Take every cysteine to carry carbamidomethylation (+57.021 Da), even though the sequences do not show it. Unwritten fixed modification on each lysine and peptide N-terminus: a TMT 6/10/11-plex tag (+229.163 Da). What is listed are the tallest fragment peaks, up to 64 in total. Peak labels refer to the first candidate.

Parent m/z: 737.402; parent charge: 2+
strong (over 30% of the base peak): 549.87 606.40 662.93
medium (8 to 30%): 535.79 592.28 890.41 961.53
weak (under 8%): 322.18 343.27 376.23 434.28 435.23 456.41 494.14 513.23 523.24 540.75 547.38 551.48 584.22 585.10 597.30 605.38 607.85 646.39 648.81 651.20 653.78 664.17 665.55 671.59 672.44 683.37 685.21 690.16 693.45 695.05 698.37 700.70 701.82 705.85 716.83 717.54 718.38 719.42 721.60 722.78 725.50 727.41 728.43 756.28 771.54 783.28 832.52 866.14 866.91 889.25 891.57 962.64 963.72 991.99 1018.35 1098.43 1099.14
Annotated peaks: 513.23 is y4, 584.22 is y5, 756.28 is y7, 718.38 is b4, 890.41 is b6, 961.53 is b7, 1098.43 is b8, 549.87 is b8^2, 606.40 is b9^2, 662.93 is b10^2, 728.43 is prec-H2O^2, 585.10 is y5 iso1, 719.42 is b4 iso1, 891.57 is b6 iso1, 962.64 is b7 iso1
Likeliest peptide: LLFDGDAHLLM
Chance of being right: 0.99
Molecular formula: C65[13C]4H109N14[15N]O18S
Theoretical neutral mass: 1472.7900 Da
Share of listed intensity explained: 77%
Bonds covered: 6 of 10
Protein's organism: Homo sapiens
Termini: one end was not made by the enzyme

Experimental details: Taxon: Homo sapiens. Sample conditions: material: bronchoalveolar lavage fluid supernatant; mixed groups: active TB pretreatment and end of treatment in one TMT set; extract: albumin and IgG depleted, C18 StageTip fractionated peptides; fraction: fraction 5. Protease for the digest: trypsin. Measured on Orbitrap Fusion Lumos (CID). Fragment masses are of low resolution, good to about 0.5 m/z.